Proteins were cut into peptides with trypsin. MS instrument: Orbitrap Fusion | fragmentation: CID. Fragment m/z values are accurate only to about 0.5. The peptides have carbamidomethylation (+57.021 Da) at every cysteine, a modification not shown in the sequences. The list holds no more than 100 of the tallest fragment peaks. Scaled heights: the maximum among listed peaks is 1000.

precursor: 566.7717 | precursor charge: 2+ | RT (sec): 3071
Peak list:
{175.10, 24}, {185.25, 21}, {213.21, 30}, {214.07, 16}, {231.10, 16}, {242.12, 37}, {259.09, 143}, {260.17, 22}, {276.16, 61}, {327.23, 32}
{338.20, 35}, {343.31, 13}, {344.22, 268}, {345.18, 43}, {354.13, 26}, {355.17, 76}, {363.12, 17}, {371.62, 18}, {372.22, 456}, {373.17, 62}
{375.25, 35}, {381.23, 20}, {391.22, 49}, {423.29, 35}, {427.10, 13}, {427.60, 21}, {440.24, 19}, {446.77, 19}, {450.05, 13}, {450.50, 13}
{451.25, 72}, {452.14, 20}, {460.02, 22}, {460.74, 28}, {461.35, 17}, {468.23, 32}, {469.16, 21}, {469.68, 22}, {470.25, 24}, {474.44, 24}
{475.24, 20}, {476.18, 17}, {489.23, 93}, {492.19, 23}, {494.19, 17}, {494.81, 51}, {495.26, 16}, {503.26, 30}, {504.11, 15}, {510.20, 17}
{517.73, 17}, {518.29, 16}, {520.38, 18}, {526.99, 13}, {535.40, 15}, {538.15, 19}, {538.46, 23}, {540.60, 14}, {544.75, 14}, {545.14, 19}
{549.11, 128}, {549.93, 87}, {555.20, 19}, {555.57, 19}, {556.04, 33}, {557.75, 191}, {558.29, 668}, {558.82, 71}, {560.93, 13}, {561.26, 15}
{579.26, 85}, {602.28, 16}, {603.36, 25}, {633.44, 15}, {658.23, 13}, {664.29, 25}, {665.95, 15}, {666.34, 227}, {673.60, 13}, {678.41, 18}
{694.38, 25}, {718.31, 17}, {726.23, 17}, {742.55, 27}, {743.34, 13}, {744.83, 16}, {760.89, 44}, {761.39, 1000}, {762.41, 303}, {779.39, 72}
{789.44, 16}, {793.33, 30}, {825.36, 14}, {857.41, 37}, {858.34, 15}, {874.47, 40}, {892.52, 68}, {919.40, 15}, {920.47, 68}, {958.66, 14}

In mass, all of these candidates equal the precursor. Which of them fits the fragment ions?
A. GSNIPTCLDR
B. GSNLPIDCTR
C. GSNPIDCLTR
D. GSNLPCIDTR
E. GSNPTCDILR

D, i.e. GSNLPCIDTR. A count of matched b and y ions gives 11 for A, 13 for B, 11 for C, 16 for D and 7 for E.

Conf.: 0.99
Peak identities:
175.10,y(1)
276.16,y(2)
391.22,y(3)
664.29,y(5)
761.39,y(6)
874.47,y(7)
494.81,y(8)^2
259.09,b(3)
372.22,b(4)
242.12,b(3)-NH3
354.13,b(4)-H2O
355.17,b(4)-NH3
451.25,b(5)-H2O
344.22,a(4)
557.75,precursor-H2O^2
762.41,y(6) isotope